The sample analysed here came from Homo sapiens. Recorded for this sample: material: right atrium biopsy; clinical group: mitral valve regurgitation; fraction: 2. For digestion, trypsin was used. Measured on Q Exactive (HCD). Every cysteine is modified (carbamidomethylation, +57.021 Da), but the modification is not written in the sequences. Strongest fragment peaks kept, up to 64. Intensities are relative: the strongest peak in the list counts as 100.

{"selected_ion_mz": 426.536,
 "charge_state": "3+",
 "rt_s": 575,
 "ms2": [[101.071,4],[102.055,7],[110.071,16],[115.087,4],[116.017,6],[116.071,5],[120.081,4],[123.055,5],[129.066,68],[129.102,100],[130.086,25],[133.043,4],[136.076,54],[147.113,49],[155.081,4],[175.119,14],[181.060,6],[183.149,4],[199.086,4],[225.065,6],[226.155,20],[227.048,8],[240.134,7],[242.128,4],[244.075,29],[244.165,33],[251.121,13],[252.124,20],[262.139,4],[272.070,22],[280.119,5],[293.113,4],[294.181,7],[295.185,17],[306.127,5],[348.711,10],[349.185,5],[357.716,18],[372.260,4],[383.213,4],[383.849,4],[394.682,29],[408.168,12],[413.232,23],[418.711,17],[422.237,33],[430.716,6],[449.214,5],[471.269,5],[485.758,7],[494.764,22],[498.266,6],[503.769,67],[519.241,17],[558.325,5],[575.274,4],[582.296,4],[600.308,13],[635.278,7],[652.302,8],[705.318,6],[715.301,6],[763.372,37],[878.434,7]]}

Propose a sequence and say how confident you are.
(pyro)-QCYERGEKPK (99%)

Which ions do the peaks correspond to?
129.102 -> y1-H2O; 503.769 -> y8^2+; 136.076 -> imm. Y; 147.113 -> y1; 422.237 -> y7^2+; 244.165 -> y2; 244.075 -> a2; 130.086 -> y1-NH3; 413.232 -> y7-H2O^2+; 494.764 -> y8-H2O^2+; 272.070 -> b2; 226.155 -> y2-H2O; 357.716 -> y6^2+; 348.711 -> y6-H2O^2+; 102.055 -> imm. E; 471.269 -> internal RGEK; 558.325 -> y5; 449.214 -> internal YER; 575.274 -> y9-NH3^2+; 372.260 -> y3; 101.071 -> imm. Q; 133.043 -> imm. C(cam); 293.113 -> internal YE

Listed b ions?
b2.

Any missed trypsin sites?
1, after R5.

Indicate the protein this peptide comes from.
Cytoplasmic dynein 1 heavy chain 1 (DYNC1H1, Q14204), residues 219 to 228.